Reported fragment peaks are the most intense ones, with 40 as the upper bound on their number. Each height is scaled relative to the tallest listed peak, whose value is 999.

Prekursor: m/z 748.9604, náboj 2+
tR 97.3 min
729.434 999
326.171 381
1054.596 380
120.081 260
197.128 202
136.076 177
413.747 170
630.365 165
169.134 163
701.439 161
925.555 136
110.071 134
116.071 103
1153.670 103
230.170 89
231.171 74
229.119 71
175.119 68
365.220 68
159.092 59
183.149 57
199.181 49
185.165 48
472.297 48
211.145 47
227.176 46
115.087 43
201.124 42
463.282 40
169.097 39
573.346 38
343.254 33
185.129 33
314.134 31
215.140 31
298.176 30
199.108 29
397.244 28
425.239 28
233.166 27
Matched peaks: 231.171 is y2, 343.254 is b1, 472.297 is b2, 573.346 is b3, 630.365 is b4, 729.434 is b5, 925.555 is b7, 1054.596 is b8, 1153.670 is b9, 701.439 is a5, 169.134 is int(VP-CO), 197.128 is int(VP), 199.181 is int(LL-CO), 201.124 is int(VE-CO), 227.176 is int(LL), 229.119 is int(VE), 326.171 is int(PVE), 425.239 is int(VPVE), 230.170 is intact tag
Proposed sequence: [TMT6plex]-IETGVPVEVLLV (prob. 0.99)
Modifications: a TMT 6/10/11-plex tag on the N-terminus | Chemical formula: C67[13C]4H122N13[15N]O20 | Theoretical neutral mass: 1495.9064 Da | Bonds covered: 9 of 11 | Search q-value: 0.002 | Measured neutral mass: 1495.906 Da | Cleavage: one end was not made by the enzyme

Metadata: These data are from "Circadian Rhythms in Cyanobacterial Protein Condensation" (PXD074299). This sample is of Synechococcus elongatus PCC 7942 = FACHB-805 origin. Cleavage enzyme: trypsin. Spectra were recorded on Orbitrap Fusion Lumos using HCD fragmentation.